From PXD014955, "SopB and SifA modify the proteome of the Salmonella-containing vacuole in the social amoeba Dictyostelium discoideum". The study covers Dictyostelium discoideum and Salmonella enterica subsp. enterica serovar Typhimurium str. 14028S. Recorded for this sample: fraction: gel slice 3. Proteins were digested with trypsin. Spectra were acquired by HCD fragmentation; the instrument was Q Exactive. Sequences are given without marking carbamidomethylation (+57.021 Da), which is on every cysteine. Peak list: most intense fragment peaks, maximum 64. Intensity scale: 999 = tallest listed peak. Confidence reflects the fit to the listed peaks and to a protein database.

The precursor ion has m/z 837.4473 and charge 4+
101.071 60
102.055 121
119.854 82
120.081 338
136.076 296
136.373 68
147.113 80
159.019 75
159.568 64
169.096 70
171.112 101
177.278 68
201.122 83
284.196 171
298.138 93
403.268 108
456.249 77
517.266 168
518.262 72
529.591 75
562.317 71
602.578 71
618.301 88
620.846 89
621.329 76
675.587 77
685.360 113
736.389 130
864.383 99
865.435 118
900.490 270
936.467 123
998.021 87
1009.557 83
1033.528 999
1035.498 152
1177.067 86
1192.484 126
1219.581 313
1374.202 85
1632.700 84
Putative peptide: IGLFPIVVHGGGPQLNAELAAAGEPAEYVEGLR with an M+2 precursor
How sure: fairly high
Alternatives: none in contention
Monoisotopic mass: 3343.7565 Da | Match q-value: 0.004 | Protein: Bifunctional protein argC, mitochondrial (argC, Q54M18) | Position in protein: 128-160
Fragment assignments:
  736.389 y6
  865.435 y7
  936.467 y8
  1033.528 y9
  517.266 y9++
  1219.581 y11
  171.112 b2
  284.196 b3
  900.490 b18++
  456.249 y4-H2O
  169.096 internal PA
  298.138 internal EPA
  101.071 Q immonium
  102.055 E immonium
  120.081 F immonium
  136.076 Y immonium